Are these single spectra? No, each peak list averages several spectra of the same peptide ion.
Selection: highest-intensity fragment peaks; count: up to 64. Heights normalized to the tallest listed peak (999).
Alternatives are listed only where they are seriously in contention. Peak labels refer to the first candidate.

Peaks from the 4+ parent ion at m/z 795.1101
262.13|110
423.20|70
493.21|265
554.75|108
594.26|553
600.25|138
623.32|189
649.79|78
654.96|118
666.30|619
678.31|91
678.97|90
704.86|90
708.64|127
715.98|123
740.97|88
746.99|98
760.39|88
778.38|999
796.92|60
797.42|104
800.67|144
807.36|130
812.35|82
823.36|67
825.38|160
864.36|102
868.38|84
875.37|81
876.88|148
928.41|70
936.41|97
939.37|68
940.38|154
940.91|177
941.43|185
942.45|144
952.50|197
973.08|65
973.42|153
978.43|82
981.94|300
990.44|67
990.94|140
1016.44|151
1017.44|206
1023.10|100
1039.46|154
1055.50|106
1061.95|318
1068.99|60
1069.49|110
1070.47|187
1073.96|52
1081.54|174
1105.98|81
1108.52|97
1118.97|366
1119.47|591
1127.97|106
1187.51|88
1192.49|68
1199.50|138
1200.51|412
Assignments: 262.13 = y2 +DK | 493.21 = y5 +GSS | 594.26 = y6 +T | 778.38 = y8 +IA | 941.43 = y9 +Y | 1055.50 = y10 +N | 823.36 = y21+++ | 978.43 = y26+++ | 623.32 = b6 | 825.38 = b8 +SD | 1039.46 = b10 +VD | 1199.50 = b11 +C(cam) | 600.25 = b11++ | 649.79 = b12++ +V | 875.37 = b15++ +QWH | 981.94 = b17++ +VN | 654.96 = b17+++ | 1061.95 = b18++ +C(cam) | 1118.97 = b19++ +N | 1200.51 = b20++ +Y | 800.67 = b20+++ | 760.39 = y8-H2O | 807.36 = b8-H2O | 973.42 = b17-NH3++ | 423.20 = WHV internal | 942.45 = y9 iso1 | 1119.47 = b19++ iso1
Proposed peptides:
1. IMAGHLSDVDC(cam)VQWHVNC(cam)NYIATGSSDK | firm
Mods: carbamidomethylation on C11 and carbamidomethylation on C18; Molecular formula: C134H205N39O45S3; Monoisotopic mass: 3176.4114 Da; Intensity explained: 58%; Backbone bonds with an ion: 15 of 27

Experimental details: The biological source of the sample is Zea mays. MS2 fragmentation method: CID.